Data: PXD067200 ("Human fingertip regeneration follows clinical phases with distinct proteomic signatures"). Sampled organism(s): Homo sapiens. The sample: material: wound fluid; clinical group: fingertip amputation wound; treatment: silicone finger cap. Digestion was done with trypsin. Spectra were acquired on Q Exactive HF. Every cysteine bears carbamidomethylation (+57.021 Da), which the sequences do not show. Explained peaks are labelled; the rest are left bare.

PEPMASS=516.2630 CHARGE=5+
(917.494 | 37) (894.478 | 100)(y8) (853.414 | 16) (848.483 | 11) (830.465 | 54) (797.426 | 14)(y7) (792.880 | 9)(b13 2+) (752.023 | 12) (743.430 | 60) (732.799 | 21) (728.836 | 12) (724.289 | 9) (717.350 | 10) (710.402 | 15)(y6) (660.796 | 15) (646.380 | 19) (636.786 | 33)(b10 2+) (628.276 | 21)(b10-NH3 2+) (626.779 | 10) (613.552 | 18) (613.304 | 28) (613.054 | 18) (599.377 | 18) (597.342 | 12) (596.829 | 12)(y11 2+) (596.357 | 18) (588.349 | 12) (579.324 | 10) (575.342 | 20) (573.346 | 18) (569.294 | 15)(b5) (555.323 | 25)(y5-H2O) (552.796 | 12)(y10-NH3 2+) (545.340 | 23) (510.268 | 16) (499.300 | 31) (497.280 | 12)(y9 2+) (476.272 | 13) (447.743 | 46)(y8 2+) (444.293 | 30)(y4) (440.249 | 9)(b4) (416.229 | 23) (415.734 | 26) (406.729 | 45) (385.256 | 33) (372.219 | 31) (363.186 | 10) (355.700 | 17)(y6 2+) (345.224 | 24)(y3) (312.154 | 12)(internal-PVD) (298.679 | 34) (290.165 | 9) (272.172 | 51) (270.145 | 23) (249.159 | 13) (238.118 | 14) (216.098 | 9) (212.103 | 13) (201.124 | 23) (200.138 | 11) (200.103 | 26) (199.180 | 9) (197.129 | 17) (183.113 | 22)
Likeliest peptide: KPVDEYKDCHLAQVPSHT(fo)VVAR
Match confidence: leaning, 75%
Could also be: KPVDEYKDCHLAQVPS(fo)HTVVAR (doubtful, 10%)
Protein: Serotransferrin (TF, P02787)